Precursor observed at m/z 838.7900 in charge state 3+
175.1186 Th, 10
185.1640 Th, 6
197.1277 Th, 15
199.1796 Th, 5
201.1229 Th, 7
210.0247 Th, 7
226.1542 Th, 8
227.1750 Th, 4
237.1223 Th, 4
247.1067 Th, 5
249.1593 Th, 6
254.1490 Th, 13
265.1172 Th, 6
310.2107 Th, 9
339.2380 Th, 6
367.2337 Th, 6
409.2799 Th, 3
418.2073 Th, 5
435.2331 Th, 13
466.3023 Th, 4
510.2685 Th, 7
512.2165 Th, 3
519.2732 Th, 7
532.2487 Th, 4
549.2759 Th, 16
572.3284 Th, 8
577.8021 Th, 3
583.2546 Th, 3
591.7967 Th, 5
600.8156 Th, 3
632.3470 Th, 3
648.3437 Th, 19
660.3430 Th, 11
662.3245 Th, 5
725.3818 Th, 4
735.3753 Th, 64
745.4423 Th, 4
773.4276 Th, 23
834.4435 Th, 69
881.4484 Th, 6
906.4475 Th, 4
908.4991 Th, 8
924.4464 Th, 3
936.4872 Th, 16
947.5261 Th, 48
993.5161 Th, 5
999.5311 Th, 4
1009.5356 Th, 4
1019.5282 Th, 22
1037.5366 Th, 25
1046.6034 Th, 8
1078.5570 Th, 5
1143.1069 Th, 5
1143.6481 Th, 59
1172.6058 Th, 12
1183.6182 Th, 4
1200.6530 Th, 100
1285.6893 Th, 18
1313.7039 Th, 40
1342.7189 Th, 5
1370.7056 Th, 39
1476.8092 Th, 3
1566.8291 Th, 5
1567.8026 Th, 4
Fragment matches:
y1: 175.12
y3: 435.23
y4: 549.28
y5: 648.34
y6: 735.38
y7: 834.44
y8: 947.53
y9: 1046.60
y10: 1143.65
y10(2+): 572.33
y13: 1476.81
b5: 660.34
b6: 773.43
b7: 936.49
b8: 1037.54
b8(2+): 519.27
b11: 1370.71
b13: 1566.83
y3-NH3: 418.21
y4-NH3: 532.25
b8-H2O: 1019.53
b8-H2O(2+): 510.27
b9-H2O(2+): 591.80
b12-H2O(2+): 725.38
a5: 632.35
a7: 908.50
a11: 1342.72
internal PV: 197.13
internal LI-CO: 199.18
internal LI: 227.18
internal YT-CO: 237.12
internal YT-H2O: 247.11
internal GPV: 254.15
internal YT: 265.12
internal PVL: 310.21
internal IGPV: 367.23
internal PVLV: 409.28
Best hit: FRENLIYTYIGPVLVSVNPYR with an M+1 precursor
Probability correct: 90%
Modified residues: none; Molecular formula: C119H181N29O31; Calculated mass: 2512.3478 Da; Species: Homo sapiens; Order not fixed by the main ion series: F1-L5, Y9-G11, P19-Y20

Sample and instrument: Organism of origin: Homo sapiens. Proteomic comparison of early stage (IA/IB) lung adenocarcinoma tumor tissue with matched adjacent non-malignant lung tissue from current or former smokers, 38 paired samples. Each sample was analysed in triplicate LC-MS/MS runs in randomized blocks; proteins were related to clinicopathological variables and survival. Conditions of this sample: material: lung tissue; clinical group: adjacent non-malignant lung tissue; method: nanoLC-MS/MS, Q Exactive Plus, data-dependent, label-free. The peptides come from proteins digested with trypsin. Precursor fragmentation: HCD.